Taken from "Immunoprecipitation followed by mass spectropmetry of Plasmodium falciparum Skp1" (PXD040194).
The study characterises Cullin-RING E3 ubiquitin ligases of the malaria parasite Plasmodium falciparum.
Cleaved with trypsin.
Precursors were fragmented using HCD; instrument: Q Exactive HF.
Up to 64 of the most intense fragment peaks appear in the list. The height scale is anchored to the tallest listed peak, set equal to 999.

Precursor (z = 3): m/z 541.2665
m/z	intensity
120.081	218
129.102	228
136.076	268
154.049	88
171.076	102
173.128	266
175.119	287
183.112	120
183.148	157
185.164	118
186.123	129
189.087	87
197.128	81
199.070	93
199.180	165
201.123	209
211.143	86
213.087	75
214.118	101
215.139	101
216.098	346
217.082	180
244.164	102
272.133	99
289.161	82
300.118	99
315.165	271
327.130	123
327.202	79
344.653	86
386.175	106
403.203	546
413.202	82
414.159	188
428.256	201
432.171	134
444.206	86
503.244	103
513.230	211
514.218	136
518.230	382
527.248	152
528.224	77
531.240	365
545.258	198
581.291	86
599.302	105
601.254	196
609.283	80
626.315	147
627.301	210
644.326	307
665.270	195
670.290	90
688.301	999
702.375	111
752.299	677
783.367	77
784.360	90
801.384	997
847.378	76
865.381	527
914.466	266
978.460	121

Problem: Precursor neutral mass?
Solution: The m/z less the proton mass (1.00728), all multiplied by 3, is 1620.778 Da.

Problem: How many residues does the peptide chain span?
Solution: Residue count: 14.

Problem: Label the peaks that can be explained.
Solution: y1 = 175.119; y2 = 289.161; y3 = 403.203; y4 = 518.230; y5 = 665.270; y6 = 752.299; y7 = 865.381; y8 = 978.460; b2 = 201.123; b5 = 545.258; b6 = 644.326; y2-NH3 = 272.133; y3-NH3 = 386.175; y6-CH4SO = 688.301; y7-CH4SO = 801.384; y7-H2O = 847.378; y8-CH4SO = 914.466; b2-H2O = 183.112; b4-H2O = 413.202; b5-H2O = 527.248; b5-NH3 = 528.224; b6-H2O = 626.315; b6-NH3 = 627.301; a2 = 173.128; internal-TNV = 315.165; internal-NVI = 327.202; internal-SETN = 432.171; internal-ETNV = 444.206

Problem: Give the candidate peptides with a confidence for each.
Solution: ISETNVILSM[Oxidation]DNNR (prob. 99%)